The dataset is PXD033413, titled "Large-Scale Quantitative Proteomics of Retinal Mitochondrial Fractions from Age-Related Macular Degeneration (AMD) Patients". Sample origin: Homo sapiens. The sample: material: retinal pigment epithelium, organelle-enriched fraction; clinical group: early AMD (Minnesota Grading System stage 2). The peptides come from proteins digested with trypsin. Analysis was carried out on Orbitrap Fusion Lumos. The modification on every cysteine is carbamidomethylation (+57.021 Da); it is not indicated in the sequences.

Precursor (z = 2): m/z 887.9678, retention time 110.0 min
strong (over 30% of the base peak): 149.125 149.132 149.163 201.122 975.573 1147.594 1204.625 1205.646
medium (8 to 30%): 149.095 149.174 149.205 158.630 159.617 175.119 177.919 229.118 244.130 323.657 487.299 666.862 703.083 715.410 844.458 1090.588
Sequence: DLVDKGGDIFLDQLAR
Certainty: near certain, 99%
Other candidates: -
Elemental formula: C78H127N21O26 | Calculated monoisotopic mass: 1773.9261 Da | Precursor error: -2.9 ppm | Share of listed intensity explained: 45% | Backbone bonds with an ion: 8 of 15 | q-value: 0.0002 | Protein: E3 ubiquitin-protein ligase HECTD1 (HECTD1, Q9ULT8) | Order not shown by the fragments: D1-L2, V3-D4, I9-F10, L11-D12, Q13-A15
Ion assignments:
- 175.119: y1
- 201.122: a2
- 229.118: b2
- 244.130: int. DK
- 487.299: y4
- 666.862: y12^2+
- 715.410: y6
- 844.458: y7-H2O
- 975.573: y8
- 1090.588: y9
- 1204.625: y11